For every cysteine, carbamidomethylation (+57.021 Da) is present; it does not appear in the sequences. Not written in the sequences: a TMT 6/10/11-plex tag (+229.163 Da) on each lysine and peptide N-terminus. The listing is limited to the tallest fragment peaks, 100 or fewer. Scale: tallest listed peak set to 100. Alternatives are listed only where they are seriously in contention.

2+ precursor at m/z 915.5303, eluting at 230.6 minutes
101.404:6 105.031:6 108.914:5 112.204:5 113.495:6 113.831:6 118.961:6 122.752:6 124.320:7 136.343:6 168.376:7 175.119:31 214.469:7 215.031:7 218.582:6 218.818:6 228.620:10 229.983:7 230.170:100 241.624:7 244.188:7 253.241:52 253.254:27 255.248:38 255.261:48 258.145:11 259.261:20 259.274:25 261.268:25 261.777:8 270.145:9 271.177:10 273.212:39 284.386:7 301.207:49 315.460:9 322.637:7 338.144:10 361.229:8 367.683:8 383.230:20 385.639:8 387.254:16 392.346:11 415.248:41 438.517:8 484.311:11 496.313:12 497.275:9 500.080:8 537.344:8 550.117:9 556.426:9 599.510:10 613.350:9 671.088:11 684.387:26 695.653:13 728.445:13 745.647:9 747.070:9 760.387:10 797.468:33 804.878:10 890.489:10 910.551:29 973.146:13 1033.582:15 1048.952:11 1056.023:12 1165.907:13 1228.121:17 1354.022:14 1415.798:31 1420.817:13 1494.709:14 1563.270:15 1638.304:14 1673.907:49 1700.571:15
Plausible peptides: {"ANPTALLLSAVMMLR": "99%"}
Mods: only the fixed ones | Elemental formula: C78[13C]4H145N20[15N]O21S2 | Calculated monoisotopic mass: 1829.0470 Da | Error: -0.5 ppm | Matched intensity: 39% | Species: Mytilus galloprovincialis | Measured neutral mass: 1829.046 Da | Residues whose order the peaks leave open: P3-T4, L8-L14
Fragment assignments: y(1) = 175.119, y(9) = 1033.582, y(13) = 1415.798, b(1) = 301.207, b(2) = 415.248, b(4) = 613.350, b(5) = 684.387, b(6) = 797.468, b(7) = 910.551, y(2)-17 = 271.177, a(1) = 273.212, a(2) = 387.254, a(3) = 484.311, int(SAV) = 258.145, int(PTA) = 270.145, int(PTAL) = 383.230, int(PTALL) = 496.313, whole tag = 230.170

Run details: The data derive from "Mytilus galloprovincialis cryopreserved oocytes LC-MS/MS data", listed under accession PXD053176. The analysed material came from Mytilus galloprovincialis. The sample: material: oocytes; multiplexed conditions: seawater control, DMSO 1.5 M, ethylene glycol 1.5 M, each cryoprotectant with flash freezing or monitored slow freezing; fraction: 8. Enzymatic digestion was performed using trypsin. Acquisition instrument: LTQ Orbitrap Elite.